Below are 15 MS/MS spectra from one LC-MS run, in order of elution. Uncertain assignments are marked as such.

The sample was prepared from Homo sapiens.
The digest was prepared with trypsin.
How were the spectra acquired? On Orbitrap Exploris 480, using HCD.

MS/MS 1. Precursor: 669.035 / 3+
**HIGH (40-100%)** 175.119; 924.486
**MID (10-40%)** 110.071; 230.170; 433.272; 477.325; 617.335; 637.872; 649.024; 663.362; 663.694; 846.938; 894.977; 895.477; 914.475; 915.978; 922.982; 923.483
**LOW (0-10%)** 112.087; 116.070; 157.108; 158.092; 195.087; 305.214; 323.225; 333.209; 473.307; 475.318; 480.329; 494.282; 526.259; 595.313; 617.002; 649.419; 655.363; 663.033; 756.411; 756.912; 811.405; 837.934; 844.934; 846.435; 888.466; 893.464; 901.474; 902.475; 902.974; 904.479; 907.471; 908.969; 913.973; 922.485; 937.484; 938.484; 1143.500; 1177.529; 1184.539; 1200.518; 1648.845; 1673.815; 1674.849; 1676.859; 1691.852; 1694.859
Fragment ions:
* 112.087 = imm R-NH3
* 157.108 = y1-H2O
* 158.092 = y1-NH3
* 175.119 = y1
* 305.214 = intact tag
* 433.272 = b1
* 494.282 = y3
* 663.033 = parent-H2O^3
* 663.362 = parent-NH3^3
* 663.694 = parent-NH3^3 isotope
* 756.411 = b8^2
* 756.912 = b8^2 isotope
* 811.405 = y6
What it could be:
- [TMTpro]-QAK[TMTpro]Q[Deamidated]ESTEYRR, probability 90%
Mods: a TMTpro tag on the N-terminus, a TMTpro tag on K3 and deamidation on Q4
Source protein: Vimentin (VIM, P08670)
Species: Homo sapiens
Precursor neutral mass: 2004.083 Da

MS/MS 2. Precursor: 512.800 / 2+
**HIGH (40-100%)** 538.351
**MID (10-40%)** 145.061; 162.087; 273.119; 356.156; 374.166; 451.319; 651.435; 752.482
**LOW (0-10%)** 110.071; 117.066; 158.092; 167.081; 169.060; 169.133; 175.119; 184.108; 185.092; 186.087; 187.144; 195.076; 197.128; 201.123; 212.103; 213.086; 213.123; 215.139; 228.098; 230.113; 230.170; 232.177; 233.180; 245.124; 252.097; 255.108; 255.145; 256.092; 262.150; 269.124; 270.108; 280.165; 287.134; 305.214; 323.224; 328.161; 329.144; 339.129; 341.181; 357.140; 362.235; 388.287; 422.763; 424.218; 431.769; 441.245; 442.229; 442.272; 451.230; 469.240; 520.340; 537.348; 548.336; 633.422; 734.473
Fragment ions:
* 117.066 = a2
* 145.061 = b2
* 158.092 = internal GQ-CO
* 186.087 = internal GQ
* 187.144 = internal TL-CO
* 197.128 = internal TL-H2O
* 201.123 = internal LS
* 212.103 = internal QT-H2O
* 215.139 = internal TL
* 230.113 = internal QT
* 245.124 = a3
* 255.108 = b3-H2O
* 256.092 = b3-NH3
* 269.124 = internal GQT-H2O
* 273.119 = b3
* 287.134 = internal GQT
* 305.214 = intact tag
* 356.156 = b4-H2O
* 357.140 = b4-NH3
* 374.166 = b4
* 431.769 = y5-H2O^2
* 451.319 = y1
* 469.240 = b5-H2O
* 520.340 = y2-H2O
* 538.351 = y2
* 633.422 = y3-H2O
* 651.435 = y3
* 734.473 = y4-H2O
* 752.482 = y4
What it could be:
- SGQTLSK[TMTpro], probability 98%
Mods: a TMTpro tag on K7
Source protein: Proteoglycan 4 (PRG4, Q92954)
Species: Homo sapiens
Precursor neutral mass: 1023.585 Da

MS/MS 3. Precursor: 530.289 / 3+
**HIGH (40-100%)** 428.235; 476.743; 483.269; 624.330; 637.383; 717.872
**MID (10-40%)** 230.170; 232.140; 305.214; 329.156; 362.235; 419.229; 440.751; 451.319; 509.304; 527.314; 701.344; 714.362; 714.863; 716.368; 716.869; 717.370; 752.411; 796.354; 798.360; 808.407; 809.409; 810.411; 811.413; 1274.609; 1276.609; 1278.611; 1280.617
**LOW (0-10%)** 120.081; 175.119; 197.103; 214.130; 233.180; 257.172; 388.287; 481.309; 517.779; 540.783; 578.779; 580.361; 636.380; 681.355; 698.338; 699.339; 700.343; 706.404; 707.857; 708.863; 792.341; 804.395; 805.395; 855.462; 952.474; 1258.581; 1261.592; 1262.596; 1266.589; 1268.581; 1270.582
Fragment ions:
* 120.081 = imm F
* 305.214 = intact tag
* 329.156 = internal DGR
* 362.235 = b1
* 419.229 = b5^2
* 451.319 = y1
* 476.743 = b6^2
* 481.309 = a2
* 483.269 = y6^2
* 509.304 = b2
* 540.783 = y7^2
* 580.361 = y2
* 624.330 = b3
* 637.383 = y3
* 681.355 = b4
* 752.411 = y4
* 952.474 = b6
What it could be:
- [TMTpro]-GFDGRN[Deamidated]GEK[TMTpro], probability 99%
Mods: a TMTpro tag on the N-terminus, deamidation on N6 and a TMTpro tag on K9
Source protein: Collagen alpha-1(III) chain (COL3A1, P02461)
Species: Homo sapiens
Precursor neutral mass: 1587.845 Da

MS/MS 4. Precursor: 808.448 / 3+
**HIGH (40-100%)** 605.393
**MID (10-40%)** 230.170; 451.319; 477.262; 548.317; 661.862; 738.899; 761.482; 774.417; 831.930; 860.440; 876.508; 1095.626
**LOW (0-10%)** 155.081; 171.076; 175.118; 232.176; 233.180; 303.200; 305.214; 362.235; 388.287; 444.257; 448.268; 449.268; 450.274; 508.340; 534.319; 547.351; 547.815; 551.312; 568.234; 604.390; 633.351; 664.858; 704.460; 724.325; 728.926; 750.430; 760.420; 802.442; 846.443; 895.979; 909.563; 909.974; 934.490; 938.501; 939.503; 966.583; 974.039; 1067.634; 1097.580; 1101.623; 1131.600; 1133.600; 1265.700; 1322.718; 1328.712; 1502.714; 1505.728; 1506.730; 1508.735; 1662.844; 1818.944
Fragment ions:
* 155.081 = internal GP
* 171.076 = internal P[Oxidation]G
* 303.200 = y3^2
* 305.214 = intact tag
* 362.235 = b1
* 449.268 = a2
* 451.319 = y1
* 477.262 = b2
* 508.340 = y2
* 548.317 = b5^2
* 551.312 = y9^2
* 605.393 = y3
* 633.351 = b7^2
* 661.862 = b8^2
* 664.858 = y12^2
* 704.460 = y4
* 738.899 = b10^2
* 761.482 = y5
* 774.417 = b11^2
* 802.442 = parent-H2O^3
* 831.930 = b12^2
* 860.440 = b13^2
* 876.508 = y6
* 909.563 = b3
* 909.974 = b14^2
* 966.583 = b4
* 974.039 = y15^2
* 1067.634 = a5
* 1095.626 = b5
* 1101.623 = y9
* 1265.700 = b7
* 1322.718 = b8
* 1328.712 = y12
* 1662.844 = b12
* 1818.944 = b14
What it could be:
- [TMTpro]-GDK[TMTpro]GEP[Oxidation]GGPGADGVPGK[TMTpro], probability 75%
- anything else, probability 25%
Precursor neutral mass: 2422.322 Da

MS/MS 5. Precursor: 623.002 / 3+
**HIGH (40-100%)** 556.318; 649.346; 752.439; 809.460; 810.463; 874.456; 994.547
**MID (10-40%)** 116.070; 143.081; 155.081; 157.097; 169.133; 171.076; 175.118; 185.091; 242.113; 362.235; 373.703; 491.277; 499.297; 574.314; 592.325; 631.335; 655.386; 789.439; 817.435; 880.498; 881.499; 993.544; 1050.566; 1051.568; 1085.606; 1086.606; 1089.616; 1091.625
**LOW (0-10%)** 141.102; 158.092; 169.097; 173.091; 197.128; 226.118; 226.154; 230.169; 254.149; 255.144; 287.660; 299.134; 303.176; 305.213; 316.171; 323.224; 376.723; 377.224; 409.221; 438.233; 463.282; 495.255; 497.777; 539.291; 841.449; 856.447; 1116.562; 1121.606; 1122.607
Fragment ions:
* 141.102 = internal PA-CO
* 143.081 = internal GP[Oxidation]-CO
* 155.081 = internal GP
* 157.097 = internal VG
* 158.092 = y1-NH3
* 169.097 = internal PA
* 169.133 = internal PV-CO
* 171.076 = internal GP[Oxidation]
* 175.118 = y1
* 185.091 = internal P[Oxidation]A
* 197.128 = internal PV
* 226.118 = internal GPA
* 242.113 = internal AGP[Oxidation]
* 254.149 = internal GPV
* 299.134 = internal GP[Oxidation]AG
* 303.176 = y3
* 305.213 = intact tag
* 362.235 = b1
* 376.723 = y8^2
* 438.233 = internal P[Oxidation]AGPV
* 463.282 = a2
* 491.277 = b2
* 495.255 = internal P[Oxidation]AGPVG
* 499.297 = y5
* 539.291 = y6-NH3
* 556.318 = y6
* 574.314 = b3-H2O
* 592.325 = b3
* 631.335 = b4-H2O
* 649.346 = b4
* 655.386 = y7
* 752.439 = y8
* 789.439 = a6
* 809.460 = y9
* 817.435 = b6
* 856.447 = b7-H2O
* 874.456 = b7
* 880.498 = y10
* 993.544 = y11
* 1050.566 = y12
* 1121.606 = y13
What it could be:
- [TMTpro]-GETGPAGP[Oxidation]AGPVGPVGAR, probability 90%
Mods: a TMTpro tag on the N-terminus and oxidation on P8
Source protein: Collagen alpha-1(I) chain (COL1A1, P02452)
Species: Homo sapiens
Precursor neutral mass: 1865.984 Da

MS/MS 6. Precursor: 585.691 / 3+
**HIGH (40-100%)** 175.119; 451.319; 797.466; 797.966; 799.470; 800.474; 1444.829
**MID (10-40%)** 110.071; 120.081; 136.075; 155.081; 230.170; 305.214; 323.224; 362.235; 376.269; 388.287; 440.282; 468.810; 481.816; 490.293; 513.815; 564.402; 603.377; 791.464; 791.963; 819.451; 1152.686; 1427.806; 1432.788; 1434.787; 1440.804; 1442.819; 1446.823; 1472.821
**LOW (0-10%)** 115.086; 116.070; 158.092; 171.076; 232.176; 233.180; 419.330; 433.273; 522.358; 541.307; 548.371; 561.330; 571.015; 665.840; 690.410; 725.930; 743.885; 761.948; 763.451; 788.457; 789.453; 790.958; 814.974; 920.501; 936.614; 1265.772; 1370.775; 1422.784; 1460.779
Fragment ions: -
What it could be: unidentified
Precursor neutral mass: 1754.051 Da

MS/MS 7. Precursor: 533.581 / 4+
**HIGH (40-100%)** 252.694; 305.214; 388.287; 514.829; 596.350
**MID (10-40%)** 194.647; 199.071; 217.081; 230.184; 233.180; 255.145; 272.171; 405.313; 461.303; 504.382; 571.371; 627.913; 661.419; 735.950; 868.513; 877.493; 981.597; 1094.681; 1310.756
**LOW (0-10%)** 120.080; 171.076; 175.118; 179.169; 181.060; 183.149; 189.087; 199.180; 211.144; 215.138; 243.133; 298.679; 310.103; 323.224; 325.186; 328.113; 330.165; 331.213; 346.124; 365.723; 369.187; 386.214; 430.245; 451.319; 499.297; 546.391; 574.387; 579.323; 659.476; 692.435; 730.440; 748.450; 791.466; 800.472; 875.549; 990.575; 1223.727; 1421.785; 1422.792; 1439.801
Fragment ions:
* 175.118 = y1
* 183.149 = internal PI-CO
* 189.087 = internal ES-CO
* 199.071 = internal ES-H2O
* 211.144 = internal PI
* 215.138 = internal EL-CO
* 217.081 = internal ES
* 243.133 = internal EL
* 255.145 = y2-NH3
* 272.171 = y2
* 298.679 = y5^2
* 305.214 = intact tag
* 325.186 = internal PIN
* 328.113 = internal ESE-H2O
* 330.165 = internal SEL
* 331.213 = b3^2
* 346.124 = internal ESE
* 365.723 = b4-H2O^2
* 369.187 = y3-NH3
* 386.214 = y3
* 405.313 = a1
* 430.245 = b5-H2O^2
* 499.297 = y4
* 504.382 = a2
* 514.829 = y6^2
* 546.391 = internal IK[TMTpro]
* 571.371 = y7^2
* 579.323 = y5-NH3
* 596.350 = y5
* 627.913 = y8^2
* 659.476 = internal LIK[TMTpro]
* 661.419 = b3
* 692.435 = y9^2
* 730.440 = b4-H2O
* 735.950 = y10^2
* 748.450 = b4
* 791.466 = y11-H2O^2
* 800.472 = y11^2
* 877.493 = b5
* 990.575 = b6
What it could be:
- K[TMTpro]VESELIK[TMTpro]PINPR, probability 99%
Mods: a TMTpro tag on K1 and a TMTpro tag on K8
Source protein: Vitamin K-dependent protein S (PROS1, P07225)
Species: Homo sapiens
Precursor neutral mass: 2130.295 Da

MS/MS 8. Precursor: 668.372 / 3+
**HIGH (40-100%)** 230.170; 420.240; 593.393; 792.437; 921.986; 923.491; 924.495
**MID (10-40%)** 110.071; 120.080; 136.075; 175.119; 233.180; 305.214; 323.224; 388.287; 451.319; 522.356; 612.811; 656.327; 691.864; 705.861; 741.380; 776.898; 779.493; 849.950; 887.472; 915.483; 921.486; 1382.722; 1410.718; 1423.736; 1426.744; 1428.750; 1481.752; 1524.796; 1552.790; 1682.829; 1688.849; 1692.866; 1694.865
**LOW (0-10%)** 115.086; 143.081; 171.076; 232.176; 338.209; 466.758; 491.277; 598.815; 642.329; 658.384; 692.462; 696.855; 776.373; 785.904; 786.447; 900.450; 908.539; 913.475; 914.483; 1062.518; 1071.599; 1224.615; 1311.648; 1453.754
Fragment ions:
* 115.086 = internal AA-CO
* 136.075 = imm Y
* 143.081 = internal AA
* 305.214 = intact tag
* 338.209 = b3^2
* 420.240 = b1
* 451.319 = y1
* 466.758 = b5^2
* 522.356 = y2
* 593.393 = y3
* 612.811 = b7^2
* 656.327 = b8^2
* 658.384 = b3-NH3
* 692.462 = y4
* 696.855 = b9-H2O^2
* 705.861 = b9^2
* 741.380 = b10^2
* 776.898 = b11^2
* 779.493 = y5
* 786.447 = b4-NH3
* 792.437 = y11^2
* 908.539 = y6
* 915.483 = b5-NH3
* 1071.599 = y7
* 1224.615 = b7
* 1311.648 = b8
* 1382.722 = a9
* 1410.718 = b9
* 1453.754 = a10
* 1481.752 = b10
* 1524.796 = a11
* 1552.790 = b11
What it could be:
- [TMTpro]-DVRQQ[Deamidated]YESVAAK[TMTpro], probability 70%
- [TMTpro]-DVRQ[Deamidated]QYESVAAK[TMTpro], probability 30%
Source protein: Vimentin (VIM, P08670)
Species: Homo sapiens
Precursor neutral mass: 2002.094 Da

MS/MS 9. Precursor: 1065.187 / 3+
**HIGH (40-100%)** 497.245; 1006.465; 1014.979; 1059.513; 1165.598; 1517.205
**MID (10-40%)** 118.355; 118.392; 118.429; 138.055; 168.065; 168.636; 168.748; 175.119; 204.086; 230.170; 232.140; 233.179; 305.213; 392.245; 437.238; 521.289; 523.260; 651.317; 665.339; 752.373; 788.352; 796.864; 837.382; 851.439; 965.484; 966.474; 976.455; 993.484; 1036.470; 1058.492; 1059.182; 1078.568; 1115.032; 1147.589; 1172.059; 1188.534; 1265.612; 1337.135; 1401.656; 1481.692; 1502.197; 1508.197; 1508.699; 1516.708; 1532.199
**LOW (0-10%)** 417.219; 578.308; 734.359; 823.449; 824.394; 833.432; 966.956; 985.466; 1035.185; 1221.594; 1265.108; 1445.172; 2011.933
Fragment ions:
* 175.119 = y1
* 232.140 = y2
* 305.213 = intact tag
* 392.245 = b1
* 437.238 = internal PPLE
* 497.245 = y8^2
* 521.289 = b2
* 523.260 = y4
* 578.308 = b3
* 651.317 = y5
* 665.339 = b4
* 734.359 = b5-H2O
* 752.373 = b5
* 788.352 = y13-NH3^2
* 796.864 = y13^2
* 823.449 = a6
* 833.432 = b6-H2O
* 837.382 = y7
* 851.439 = b6
* 965.484 = b7
* 976.455 = y8-NH3
* 993.484 = y8
* 1006.465 = y17-NH3^2
* 1014.979 = y17^2
* 1058.492 = y18^2
* 1059.182 = parent-H2O^3
* 1059.513 = parent-NH3^3
* 1078.568 = b8
* 1115.032 = y19^2
* 1147.589 = b9-H2O
* 1165.598 = b9
* 1172.059 = y20^2
* 1188.534 = y10-NH3
* 1221.594 = y21^2
* 1265.108 = y22^2
* 1265.612 = y22^2 isotope
* 1337.135 = y24^2
* 1401.656 = y25^2
* 2011.933 = y17-NH3
What it could be:
- [TMTpro]-SEGSSVNLSPPLEQC[Carbamidomethyl]VPDRGQ[Deamidated]QYQGR, probability 90%
- [TMTpro]-SEGSSVNLSPPLEQC[Carbamidomethyl]VPDRGQQ[Deamidated]YQGR, probability 5%
Mods: a TMTpro tag on the N-terminus, carbamidomethylation on C15 and deamidation on Q21
Source protein: Prothrombin (F2, P00734)
Species: Homo sapiens
Precursor neutral mass: 3192.539 Da

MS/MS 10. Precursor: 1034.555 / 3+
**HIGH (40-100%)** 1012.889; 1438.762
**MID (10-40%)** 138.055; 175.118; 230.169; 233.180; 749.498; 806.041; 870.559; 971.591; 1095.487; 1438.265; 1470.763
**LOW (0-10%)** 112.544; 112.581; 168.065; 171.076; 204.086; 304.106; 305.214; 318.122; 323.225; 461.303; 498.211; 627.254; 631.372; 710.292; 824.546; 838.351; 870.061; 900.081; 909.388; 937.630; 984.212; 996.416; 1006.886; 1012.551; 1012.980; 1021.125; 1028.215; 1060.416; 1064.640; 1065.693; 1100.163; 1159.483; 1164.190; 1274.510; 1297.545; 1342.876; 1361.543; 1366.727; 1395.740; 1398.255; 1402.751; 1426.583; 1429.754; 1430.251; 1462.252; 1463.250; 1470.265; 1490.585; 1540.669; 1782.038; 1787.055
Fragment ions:
* 175.118 = y1
* 305.214 = intact tag
* 318.122 = y2-NH3
* 498.211 = y3
* 627.254 = y4
* 710.292 = y5-CH4SO
* 749.498 = b5^2
* 806.041 = b6^2
* 824.546 = b2
* 838.351 = y6-CH4SO
* 870.559 = b7^2
* 909.388 = y7-CH4SO
* 937.630 = b3
* 971.591 = b9^2
* 996.416 = y8-CH4SO
* 1012.889 = parent-CH4SO^3
* 1021.125 = b10^2
* 1028.215 = parent-H2O^3
* 1060.416 = y8
* 1064.640 = b11^2
* 1065.693 = b4
* 1095.487 = y9-CH4SO
* 1100.163 = b12^2
* 1159.483 = y9
* 1164.190 = b13^2
* 1274.510 = y10
* 1297.545 = y11-CH4SO
* 1361.543 = y11
* 1426.583 = y12-CH4SO
* 1490.585 = y12
What it could be:
- [TMTpro]-SK[TMTpro]IQK[TMTpro]LESDVSAQM[Oxidation]EYC[Carbamidomethyl]R selected as M+1, probability 99%
Mods: a TMTpro tag on the N-terminus, a TMTpro tag on K2, a TMTpro tag on K5, oxidation on M14 and carbamidomethylation on C17
Source protein: Fibrinogen beta chain (FGB, P02675)
Species: Homo sapiens
Precursor neutral mass: 3100.643 Da (M+1 peak)

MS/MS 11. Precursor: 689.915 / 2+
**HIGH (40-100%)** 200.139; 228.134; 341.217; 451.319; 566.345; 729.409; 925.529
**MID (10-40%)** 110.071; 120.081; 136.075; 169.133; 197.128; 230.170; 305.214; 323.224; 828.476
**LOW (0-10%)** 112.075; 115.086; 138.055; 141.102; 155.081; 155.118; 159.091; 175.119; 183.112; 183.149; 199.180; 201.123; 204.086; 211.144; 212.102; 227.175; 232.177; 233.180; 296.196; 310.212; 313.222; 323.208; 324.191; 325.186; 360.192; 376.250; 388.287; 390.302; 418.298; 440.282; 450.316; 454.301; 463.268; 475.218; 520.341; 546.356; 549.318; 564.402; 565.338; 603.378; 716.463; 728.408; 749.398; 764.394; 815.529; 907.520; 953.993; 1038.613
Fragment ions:
* 136.075 = imm Y
* 169.133 = internal PV-CO
* 183.149 = internal LP-CO
* 197.128 = internal PV
* 199.180 = internal II-CO
* 200.139 = a2
* 211.144 = internal LP
* 227.175 = internal II
* 228.134 = b2
* 305.214 = intact tag
* 310.212 = internal LPV
* 313.222 = a3
* 323.208 = b3-H2O
* 324.191 = b3-NH3
* 341.217 = b3
* 360.192 = internal PVY
* 451.319 = y1
* 454.301 = b4
* 463.268 = y5^2
* 475.218 = internal PVYD
* 549.318 = y2-NH3
* 566.345 = y2
* 729.409 = y3
* 828.476 = y4
* 907.520 = y5-H2O
* 925.529 = y5
* 1038.613 = y6
What it could be:
- NIILPVYDK[TMTpro], probability 99%
Mods: a TMTpro tag on K9
Source protein: Apolipoprotein B-100 (APOB, P04114)
Species: Homo sapiens
Precursor neutral mass: 1377.815 Da

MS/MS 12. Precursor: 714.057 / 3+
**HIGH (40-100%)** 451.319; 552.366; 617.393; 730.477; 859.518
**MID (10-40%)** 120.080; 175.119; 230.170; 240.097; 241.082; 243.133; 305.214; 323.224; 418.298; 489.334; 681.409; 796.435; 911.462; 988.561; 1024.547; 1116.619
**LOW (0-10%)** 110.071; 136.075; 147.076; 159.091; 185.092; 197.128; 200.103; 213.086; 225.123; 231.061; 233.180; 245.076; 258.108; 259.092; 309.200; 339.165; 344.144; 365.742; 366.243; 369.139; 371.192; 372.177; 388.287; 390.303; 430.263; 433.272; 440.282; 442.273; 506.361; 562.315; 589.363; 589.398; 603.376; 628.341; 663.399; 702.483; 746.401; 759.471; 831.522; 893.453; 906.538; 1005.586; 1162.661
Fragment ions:
* 200.103 = internal AQ
* 225.123 = internal LE-H2O
* 231.061 = internal DN[Deamidated]
* 240.097 = internal EQ-H2O
* 241.082 = internal EE-H2O
* 243.133 = internal LE
* 245.076 = internal N[Deamidated]E
* 258.108 = internal EQ
* 259.092 = internal EE
* 305.214 = intact tag
* 344.144 = internal LDN[Deamidated]
* 371.192 = internal QLE
* 372.177 = internal LEE
* 390.303 = a1
* 418.298 = b1
* 451.319 = y1
* 489.334 = b2
* 552.366 = y2
* 589.398 = a3
* 617.393 = b3
* 663.399 = y3-H2O
* 681.409 = y3
* 702.483 = a4
* 730.477 = b4
* 796.435 = y4
* 831.522 = a5
* 859.518 = b5
* 893.453 = y5-H2O
* 911.462 = y5
* 988.561 = b6
* 1024.547 = y6
* 1116.619 = b7
What it could be:
- [TMTpro]-IAQLEEQLDN[Deamidated]ETK[TMTpro], probability 99%
Mods: a TMTpro tag on the N-terminus, deamidation on N10 and a TMTpro tag on K13
Source protein: Myosin-9 (MYH9, P35579)
Species: Homo sapiens
Precursor neutral mass: 2139.149 Da

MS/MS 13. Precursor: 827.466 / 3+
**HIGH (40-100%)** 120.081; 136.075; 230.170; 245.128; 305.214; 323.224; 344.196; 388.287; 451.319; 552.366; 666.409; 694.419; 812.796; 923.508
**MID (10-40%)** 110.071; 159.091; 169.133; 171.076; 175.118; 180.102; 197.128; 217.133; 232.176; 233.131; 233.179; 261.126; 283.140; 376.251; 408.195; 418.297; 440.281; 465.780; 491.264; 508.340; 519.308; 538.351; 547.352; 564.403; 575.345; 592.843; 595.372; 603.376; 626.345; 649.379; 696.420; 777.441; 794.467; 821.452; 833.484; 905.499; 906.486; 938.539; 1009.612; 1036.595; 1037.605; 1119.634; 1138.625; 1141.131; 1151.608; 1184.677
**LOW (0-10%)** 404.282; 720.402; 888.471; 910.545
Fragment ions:
* 120.081 = imm F
* 305.214 = intact tag
* 344.196 = internal PFV
* 408.195 = internal FLM[Oxidation]
* 451.319 = y1
* 491.264 = internal PFVF
* 519.308 = b6^2
* 552.366 = y2
* 592.843 = b7^2
* 649.379 = b8^2
* 666.409 = y3
* 694.419 = b3
* 777.441 = y4-NH3
* 794.467 = y4
* 905.499 = y5-H2O
* 906.486 = y5-NH3
* 910.545 = a5
* 923.508 = y5
* 938.539 = b5
* 1009.612 = a6
* 1036.595 = y6
* 1037.605 = b6
* 1119.634 = y7-CH4SO
* 1184.677 = b7
What it could be:
- FNK[TMTpro]PFVFLM[Oxidation]IEQNTK[TMTpro], probability 99%
Mods: a TMTpro tag on K3, oxidation on M9 and a TMTpro tag on K15
Source protein: Alpha-1-antitrypsin (SERPINA1, P01009)
Species: Homo sapiens
Precursor neutral mass: 2479.376 Da

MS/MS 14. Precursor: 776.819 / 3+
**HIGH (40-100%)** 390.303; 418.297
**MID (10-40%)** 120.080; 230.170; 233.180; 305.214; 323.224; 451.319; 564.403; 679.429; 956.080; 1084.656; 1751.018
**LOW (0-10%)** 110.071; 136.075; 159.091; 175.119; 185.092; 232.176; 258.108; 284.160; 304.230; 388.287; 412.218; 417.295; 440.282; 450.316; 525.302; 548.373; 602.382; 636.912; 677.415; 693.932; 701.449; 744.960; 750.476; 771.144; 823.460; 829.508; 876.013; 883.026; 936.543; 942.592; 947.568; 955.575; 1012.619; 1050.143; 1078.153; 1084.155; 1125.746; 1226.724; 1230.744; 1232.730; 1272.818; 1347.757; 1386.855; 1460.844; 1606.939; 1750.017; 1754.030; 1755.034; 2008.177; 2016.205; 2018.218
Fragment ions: -
What it could be: none found
Precursor neutral mass: 2327.435 Da

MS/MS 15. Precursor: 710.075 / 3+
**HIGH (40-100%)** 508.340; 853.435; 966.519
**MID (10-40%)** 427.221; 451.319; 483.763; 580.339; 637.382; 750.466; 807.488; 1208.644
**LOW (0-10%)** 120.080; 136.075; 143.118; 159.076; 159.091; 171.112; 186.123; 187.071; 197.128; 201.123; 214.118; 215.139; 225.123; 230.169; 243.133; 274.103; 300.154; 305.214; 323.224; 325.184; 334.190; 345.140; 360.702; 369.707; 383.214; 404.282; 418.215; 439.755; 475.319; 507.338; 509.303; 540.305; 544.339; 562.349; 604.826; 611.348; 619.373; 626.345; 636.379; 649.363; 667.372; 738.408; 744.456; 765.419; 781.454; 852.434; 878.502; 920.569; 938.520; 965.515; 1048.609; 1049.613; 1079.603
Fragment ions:
* 120.080 = imm F
* 143.118 = internal IG-CO
* 159.076 = internal AS
* 171.112 = internal IG
* 187.071 = internal AD
* 215.139 = internal IE-CO
* 225.123 = internal IE-H2O
* 243.133 = internal IE
* 274.103 = internal SAD
* 300.154 = internal ADL
* 305.214 = intact tag
* 345.140 = internal ASAD
* 451.319 = y1
* 508.340 = y2
* 509.303 = b2
* 580.339 = b3
* 619.373 = y3-H2O
* 637.382 = y3
* 649.363 = b4-H2O
* 667.372 = b4
* 738.408 = b5
* 750.466 = y4
* 807.488 = y5
* 853.435 = b6
* 920.569 = y6
* 938.520 = a7
* 966.519 = b7
* 1049.613 = y7
* 1079.603 = b8
* 1208.644 = b9
What it could be:
- [TMTpro]-GFASADLIEIGLEGK[TMTpro], probability 99%
Mods: a TMTpro tag on the N-terminus and a TMTpro tag on K15
Source protein: Apolipoprotein B-100 (APOB, P04114)
Species: Homo sapiens
Precursor neutral mass: 2127.203 Da